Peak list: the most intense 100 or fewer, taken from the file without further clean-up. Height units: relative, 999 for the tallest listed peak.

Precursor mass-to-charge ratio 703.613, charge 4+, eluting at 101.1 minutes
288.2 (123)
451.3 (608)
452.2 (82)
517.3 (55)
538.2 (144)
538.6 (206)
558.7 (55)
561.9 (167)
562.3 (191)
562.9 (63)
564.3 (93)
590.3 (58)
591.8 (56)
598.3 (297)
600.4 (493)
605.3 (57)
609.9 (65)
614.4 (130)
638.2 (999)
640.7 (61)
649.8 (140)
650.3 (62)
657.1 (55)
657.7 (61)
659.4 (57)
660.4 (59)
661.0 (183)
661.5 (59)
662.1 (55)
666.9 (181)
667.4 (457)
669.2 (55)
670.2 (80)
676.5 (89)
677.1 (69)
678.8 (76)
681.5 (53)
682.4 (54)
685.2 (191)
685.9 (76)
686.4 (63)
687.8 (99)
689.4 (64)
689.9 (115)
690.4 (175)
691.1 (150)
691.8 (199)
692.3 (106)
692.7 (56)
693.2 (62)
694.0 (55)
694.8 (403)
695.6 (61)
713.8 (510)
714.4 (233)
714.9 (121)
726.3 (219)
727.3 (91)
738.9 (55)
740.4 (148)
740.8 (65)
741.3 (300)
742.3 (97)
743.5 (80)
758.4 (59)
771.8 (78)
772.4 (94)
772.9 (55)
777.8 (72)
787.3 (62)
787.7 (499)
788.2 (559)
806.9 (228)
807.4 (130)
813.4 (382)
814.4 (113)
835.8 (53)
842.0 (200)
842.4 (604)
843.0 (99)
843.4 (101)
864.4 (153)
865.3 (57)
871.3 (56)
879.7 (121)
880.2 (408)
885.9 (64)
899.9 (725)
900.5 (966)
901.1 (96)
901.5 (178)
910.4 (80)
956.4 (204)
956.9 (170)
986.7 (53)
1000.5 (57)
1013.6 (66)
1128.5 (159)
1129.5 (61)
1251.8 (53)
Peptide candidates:
1. [TMTpro]-AVTLHDQGTAQWADLSSQFYLR [0.99]
Backbone bonds with an ion: 13 of 21 | Precursor neutral mass: 2810.423 Da
Peak identities: {"288.2": "y2", "451.3": "y3", "452.2": "y3+i", "598.3": "y4", "600.4": "y10²⁺", "614.4": "b9²⁺", "649.8": "b10²⁺", "689.4": "b4", "713.8": "b11²⁺", "726.3": "y5", "727.3": "y5+i", "806.9": "b12²⁺", "813.4": "y6", "814.4": "y6+i", "842.4": "b13²⁺", "899.9": "b14²⁺", "900.5": "y7", "956.4": "b15²⁺", "1013.6": "y8", "1128.5": "y9", "1129.5": "y9+i"}

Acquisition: Sample: Homo sapiens. Ramos cells treated with competitors (50 µM, 3 h) then alkyne probes (10 µM, 1 h); lysate click-conjugated to biotin-azide, streptavidin-enriched, on-bead trypsin digest, TMT labelled, fractionated; C18 nanoLC, Orbitrap MS3-based TMT quantification. Conditions of this sample: strain: Ramos; material: cells; extract: streptavidin enrichment of probe-labelled proteins (protein-directed ABPP); method: TMT multiplex, MS3, Orbitrap; multiplexed conditions: DMSO or competitors FWG-1A, FWG-1B, FWG-2A, FWG-2B (50 µM, 3 h) followed by alkyne probes FWG-3A, FWG-3B, FWG-4A, FWG-4B (10 µM, 1 h); fraction: 09. The protein sample was treated with trypsin for digestion. MS2 fragmentation method: CID. The fragment scans are low resolution (about ±0.5 m/z).